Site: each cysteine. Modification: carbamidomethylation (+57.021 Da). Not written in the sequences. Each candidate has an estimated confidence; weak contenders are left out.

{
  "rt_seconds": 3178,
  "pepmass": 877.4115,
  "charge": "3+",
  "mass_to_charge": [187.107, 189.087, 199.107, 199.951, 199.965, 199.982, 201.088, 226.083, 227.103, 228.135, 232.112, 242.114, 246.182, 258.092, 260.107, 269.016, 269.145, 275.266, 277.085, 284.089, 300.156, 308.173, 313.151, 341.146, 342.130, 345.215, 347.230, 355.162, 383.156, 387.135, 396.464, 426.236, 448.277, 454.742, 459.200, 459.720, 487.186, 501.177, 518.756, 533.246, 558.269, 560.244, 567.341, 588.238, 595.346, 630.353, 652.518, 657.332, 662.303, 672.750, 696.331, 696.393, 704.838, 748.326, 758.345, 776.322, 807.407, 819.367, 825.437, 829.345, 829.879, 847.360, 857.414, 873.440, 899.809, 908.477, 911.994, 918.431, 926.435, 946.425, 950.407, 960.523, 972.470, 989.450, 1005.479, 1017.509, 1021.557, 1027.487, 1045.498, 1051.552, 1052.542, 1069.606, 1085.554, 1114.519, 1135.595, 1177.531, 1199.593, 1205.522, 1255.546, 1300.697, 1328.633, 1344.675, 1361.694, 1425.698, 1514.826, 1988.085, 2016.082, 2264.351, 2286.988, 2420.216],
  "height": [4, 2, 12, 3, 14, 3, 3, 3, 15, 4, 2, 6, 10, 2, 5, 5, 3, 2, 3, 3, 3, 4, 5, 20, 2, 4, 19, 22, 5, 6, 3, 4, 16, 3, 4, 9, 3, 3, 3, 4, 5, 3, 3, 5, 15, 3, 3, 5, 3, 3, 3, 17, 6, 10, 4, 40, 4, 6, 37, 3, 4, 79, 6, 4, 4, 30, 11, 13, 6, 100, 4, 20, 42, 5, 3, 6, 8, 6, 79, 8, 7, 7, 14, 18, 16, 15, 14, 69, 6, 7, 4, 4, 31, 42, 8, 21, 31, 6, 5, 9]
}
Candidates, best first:
  STAESYHAVVCPENLM[Oxidation]ETFTTVK 0.99
Mods: oxidation on M16
Explained intensity: 70%
Bond coverage: 16 of 22
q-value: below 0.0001
From protein: PTS sugar transporter subunit IIB (FUT82_11200, A0A0B7GUK2)
Assigned peaks: 946.425 (b9); 847.360 (b8); 1045.498 (b10); 1205.522 (b11); 972.470 (y8); 1425.698 (y12); 776.322 (b7); 825.437 (y7); 1361.694 (y12-CH4SO); 908.477 (y8-CH4SO); 341.146 (PEN internal); 347.230 (y3); 696.393 (y6); 448.277 (y4); 1135.595 (y10-CH4SO); 227.103 (PE internal); 1177.531 (y20-NH3²⁺); 595.346 (y5); 1085.554 (y9); 1199.593 (y10); 918.431 (a9); 199.107 (PE-CO internal); 748.326 (a7); 246.182 (y2); 1021.557 (y9-CH4SO); 1027.487 (b10-H2O); 819.367 (a8); 387.135 (CPE internal); 242.114 (b3-H2O); 704.838 (y12-NH3²⁺); 260.107 (VC internal); 228.135 (NL internal); 1328.633 (y11); 459.200 (SYHA internal); 308.173 (HAV internal); 829.879 (b15²⁺); 829.345 (b8-H2O); 277.085 (M[Oxidation]E internal); 501.177 (CPEN internal); 201.088 (AE internal); 232.112 (VC-CO internal); 258.092 (CP internal); 189.087 (b2)

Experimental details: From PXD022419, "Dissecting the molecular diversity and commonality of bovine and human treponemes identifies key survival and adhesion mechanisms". Experimental condition: organism: Treponema phagedenis; material: cell pellet. The peptides result from digestion with trypsin. The mass spectrometer was Q Exactive.